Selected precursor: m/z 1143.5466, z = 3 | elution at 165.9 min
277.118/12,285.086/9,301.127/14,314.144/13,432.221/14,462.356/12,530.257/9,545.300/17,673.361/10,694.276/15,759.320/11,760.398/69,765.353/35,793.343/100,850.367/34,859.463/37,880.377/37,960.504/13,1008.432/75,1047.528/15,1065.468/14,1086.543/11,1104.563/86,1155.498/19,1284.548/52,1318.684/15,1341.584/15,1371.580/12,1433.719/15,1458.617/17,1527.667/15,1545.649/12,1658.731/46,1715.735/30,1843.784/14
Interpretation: DSGRDYVSQFESSSLGQQLNLNLLENWDTL
Chance of being right: 0.90
Mods: none
Theoretical neutral mass: 3427.6168 Da
Error: +0.3 ppm
Backbone bonds with an ion: 12 of 29
Peaks accounted for: b6 = 694.276, b7 = 793.343, b8 = 880.377, b9 = 1008.432, b10 = 1155.498, b11 = 1284.548, b12 = 1371.580, b13 = 1458.617, b14 = 1545.649, b15 = 1658.731, b16 = 1715.735, b17 = 1843.784, y6-H2O = 759.320, a7 = 765.353, FE internal = 277.118, NW internal = 301.127, GQQ internal = 314.144

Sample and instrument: Proteins were cut into peptides with trypsin. Note that the instrument was Q Exactive Plus.